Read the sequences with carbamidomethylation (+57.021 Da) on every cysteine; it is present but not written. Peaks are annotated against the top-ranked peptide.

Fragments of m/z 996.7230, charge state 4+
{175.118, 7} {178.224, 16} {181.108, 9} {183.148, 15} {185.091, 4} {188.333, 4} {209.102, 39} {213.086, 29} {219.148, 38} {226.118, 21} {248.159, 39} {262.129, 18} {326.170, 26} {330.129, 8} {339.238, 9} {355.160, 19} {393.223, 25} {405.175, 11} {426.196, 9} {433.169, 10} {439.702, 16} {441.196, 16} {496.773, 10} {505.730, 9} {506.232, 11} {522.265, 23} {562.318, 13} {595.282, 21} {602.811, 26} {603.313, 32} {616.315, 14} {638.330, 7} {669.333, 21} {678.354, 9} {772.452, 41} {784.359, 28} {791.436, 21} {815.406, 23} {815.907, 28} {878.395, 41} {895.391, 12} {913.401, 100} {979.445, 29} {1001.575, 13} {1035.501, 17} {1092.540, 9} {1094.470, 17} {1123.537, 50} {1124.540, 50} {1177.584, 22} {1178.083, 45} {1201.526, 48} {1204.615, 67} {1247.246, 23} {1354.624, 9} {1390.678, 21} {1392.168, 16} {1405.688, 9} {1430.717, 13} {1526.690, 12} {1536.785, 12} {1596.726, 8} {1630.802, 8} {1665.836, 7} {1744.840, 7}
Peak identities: {"175.118": "y1", "595.282": "y4", "878.395": "y7", "439.702": "y7^2", "979.445": "y8", "1094.470": "y9", "1354.624": "y11", "1596.726": "y14", "1392.168": "y26^2", "1201.526": "b11", "1526.690": "b14", "219.148": "a2"}
Assignment: FVDDVCATHGVPDIVVNNAGIGHAGNFLDTPADQYER
Confidence: strong
Other candidates: none
Modified residues: only the fixed ones; Error: +2.1 ppm; Share of listed intensity explained: 19%; Protein match: Short-chain dehydrogenase/reductase SDR (ephD, I7G4S9); Position in protein: 377-413; Measured neutral mass: 3982.863 Da; Residues the ladder does not order: F1-V11, P12-I14, V15-H23, A24-N26, F27-L28, P31-D33, Q34-E36
Looks chimeric with: HAAIEFDEPIPSATALHLPLDDPQEAPDGYPIKADTK, 4+, precursor 996.50. Ions: b2 209.102, y2 248.159, b4 393.223, b5 522.265, y5 562.318, b6 669.333, y7 772.452, b7 784.359, b8 913.401, b10 1123.537, y11 1204.615, y16 1744.840

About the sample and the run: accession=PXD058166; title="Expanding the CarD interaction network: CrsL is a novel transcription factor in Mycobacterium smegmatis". Source organism: Mycolicibacterium smegmatis. The sample: material: cells; genotype: ApeB-FLAG; treatment: anhydrotetracycline induction; dose: 10 ng/mL anhydrotetracycline; time: stationary phase (24 h); medium: Middlebrook 7H9 with 0.2% glycerol and 0.05% Tween 80; extract: anti-FLAG immunoprecipitation eluate. Protein cleavage by trypsin. Mass spectrometer Orbitrap Fusion Lumos, fragmentation HCD.